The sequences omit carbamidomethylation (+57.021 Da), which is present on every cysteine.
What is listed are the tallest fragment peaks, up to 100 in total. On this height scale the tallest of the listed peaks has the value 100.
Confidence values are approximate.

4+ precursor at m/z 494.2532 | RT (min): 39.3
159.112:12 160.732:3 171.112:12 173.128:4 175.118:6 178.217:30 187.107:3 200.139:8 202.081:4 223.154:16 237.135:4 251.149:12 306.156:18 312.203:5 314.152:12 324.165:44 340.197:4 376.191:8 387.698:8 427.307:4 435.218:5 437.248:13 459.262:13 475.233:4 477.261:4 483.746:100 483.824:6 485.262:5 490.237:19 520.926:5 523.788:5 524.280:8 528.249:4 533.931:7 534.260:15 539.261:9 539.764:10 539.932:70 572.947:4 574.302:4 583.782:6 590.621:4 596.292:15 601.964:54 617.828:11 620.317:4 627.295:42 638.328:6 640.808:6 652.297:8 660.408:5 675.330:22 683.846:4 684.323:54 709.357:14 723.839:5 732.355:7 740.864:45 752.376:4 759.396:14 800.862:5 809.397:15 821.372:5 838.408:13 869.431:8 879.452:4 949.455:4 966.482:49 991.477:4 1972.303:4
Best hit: GISVHISNAEPK[+114.0429]HNSNR
Confidence: near certain
Other candidates: none in contention
Mods: a diglycine remnant of ubiquitin on K12 | Elemental formula: C81H132N30O28 | Mass error: +0.5 ppm | Matched intensity: 71% | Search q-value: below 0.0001 | Measured neutral mass: 1972.984 Da | Residues the ladder does not order: G1-I2, A9-E10, S15-N16
Ion assignments:
159.11 → internal SV-CO
171.11 → b2
175.12 → y1
187.11 → internal SV
202.08 → internal SN
223.15 → internal HI-CO
237.14 → internal VH
251.15 → internal HI
306.16 → internal SVH-H2O
312.20 → internal PK[+114.0429]-CO
314.15 → y5(2+)
324.17 → internal SVH
340.20 → internal PK[+114.0429]
376.19 → y3
435.22 → y6(2+)
437.25 → internal ISVH
475.23 → y7-NH3(2+)
483.75 → y7(2+)
490.24 → y4
539.26 → y8-H2O(2+)
539.76 → y8-H2O(2+) M+1
539.93 → y13(3+)
572.95 → y14(3+)
583.78 → y9(2+)
601.96 → y15(3+)
627.30 → y5
640.81 → y10(2+)
684.32 → y11(2+)
732.36 → y12-NH3(2+)
740.86 → y12(2+)
809.40 → y13(2+)
869.43 → y6
949.46 → y7-NH3
966.48 → y7
991.48 → b10-NH3

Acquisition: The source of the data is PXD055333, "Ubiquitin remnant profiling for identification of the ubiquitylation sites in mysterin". The specimen is from Homo sapiens. Sample details: strain: HEK293T; material: cells; genotype: mysterin wild type overexpression; extract: K-ε-GG ubiquitin remnant peptide enrichment. Enzymatic digestion was performed using trypsin. Mass spectrometer Orbitrap Fusion Lumos, fragmentation HCD.